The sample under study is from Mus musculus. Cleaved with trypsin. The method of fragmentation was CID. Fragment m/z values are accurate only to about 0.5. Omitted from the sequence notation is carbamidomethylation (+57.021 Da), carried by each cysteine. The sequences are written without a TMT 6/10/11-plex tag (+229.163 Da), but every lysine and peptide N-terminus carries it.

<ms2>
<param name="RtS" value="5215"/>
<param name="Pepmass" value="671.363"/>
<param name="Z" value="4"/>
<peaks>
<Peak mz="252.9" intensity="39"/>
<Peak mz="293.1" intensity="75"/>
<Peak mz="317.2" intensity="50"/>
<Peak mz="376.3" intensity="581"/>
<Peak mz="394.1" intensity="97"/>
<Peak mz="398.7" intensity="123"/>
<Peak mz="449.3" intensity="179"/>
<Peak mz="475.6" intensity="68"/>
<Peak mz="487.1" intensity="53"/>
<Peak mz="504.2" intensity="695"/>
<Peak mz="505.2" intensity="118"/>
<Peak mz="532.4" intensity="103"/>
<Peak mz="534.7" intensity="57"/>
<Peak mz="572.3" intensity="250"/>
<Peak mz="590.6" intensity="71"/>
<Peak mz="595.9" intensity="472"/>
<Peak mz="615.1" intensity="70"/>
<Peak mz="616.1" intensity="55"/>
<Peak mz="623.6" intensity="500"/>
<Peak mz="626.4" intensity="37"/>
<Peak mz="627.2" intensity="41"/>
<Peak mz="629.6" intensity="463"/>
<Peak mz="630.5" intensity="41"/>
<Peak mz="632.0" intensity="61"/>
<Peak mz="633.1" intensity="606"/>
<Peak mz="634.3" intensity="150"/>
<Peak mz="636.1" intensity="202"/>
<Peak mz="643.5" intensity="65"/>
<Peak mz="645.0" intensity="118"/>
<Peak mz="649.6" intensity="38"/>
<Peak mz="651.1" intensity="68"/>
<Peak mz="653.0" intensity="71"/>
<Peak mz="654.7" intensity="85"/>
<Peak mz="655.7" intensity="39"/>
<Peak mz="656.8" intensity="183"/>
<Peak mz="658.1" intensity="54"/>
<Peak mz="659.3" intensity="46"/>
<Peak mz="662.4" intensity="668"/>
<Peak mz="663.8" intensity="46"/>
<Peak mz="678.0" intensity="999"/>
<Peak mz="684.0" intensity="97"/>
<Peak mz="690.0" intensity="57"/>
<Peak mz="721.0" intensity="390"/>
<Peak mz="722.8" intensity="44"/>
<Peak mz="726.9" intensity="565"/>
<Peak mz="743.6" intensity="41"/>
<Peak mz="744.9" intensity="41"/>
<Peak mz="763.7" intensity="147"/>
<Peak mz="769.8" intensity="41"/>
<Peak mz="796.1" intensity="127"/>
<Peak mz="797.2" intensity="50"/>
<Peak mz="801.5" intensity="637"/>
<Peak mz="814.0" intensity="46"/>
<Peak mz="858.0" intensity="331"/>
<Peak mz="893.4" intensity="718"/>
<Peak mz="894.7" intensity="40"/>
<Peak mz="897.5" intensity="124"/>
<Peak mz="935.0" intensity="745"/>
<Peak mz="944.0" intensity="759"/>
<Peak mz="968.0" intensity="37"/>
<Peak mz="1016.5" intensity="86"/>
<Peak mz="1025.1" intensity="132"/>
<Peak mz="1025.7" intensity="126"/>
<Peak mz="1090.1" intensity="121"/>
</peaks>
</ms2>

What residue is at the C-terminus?
K (lysine).

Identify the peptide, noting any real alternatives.
EKLPACEAEDLATYEQK
P(correct): 99%

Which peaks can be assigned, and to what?
317.2 -> y3(2+), 376.3 -> y1, 398.7 -> y4(2+), 449.3 -> y5(2+), 487.1 -> y2-NH3, 504.2 -> y2, 505.2 -> y2 isotope, 615.1 -> y3-H2O, 633.1 -> y3, 634.3 -> y3 isotope, 654.7 -> y9-NH3(2+) or y9-H2O(2+), 763.7 -> y11(2+), 796.1 -> y4, 797.2 -> y4 isotope, 801.5 -> b10(2+) or a3, 858.0 -> b11(2+), 893.4 -> b12(2+), 897.5 -> y5, 935.0 -> b13-H2O(2+), 944.0 -> b13(2+), 1016.5 -> b14-H2O(2+), 1025.7 -> b14(2+), 1090.1 -> b15(2+)

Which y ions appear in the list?
y1, y2, y3, y4, y5 and y11.

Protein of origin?
Small ribosomal subunit protein mS27 (Mrps27, Q8BK72), residues 363 to 379.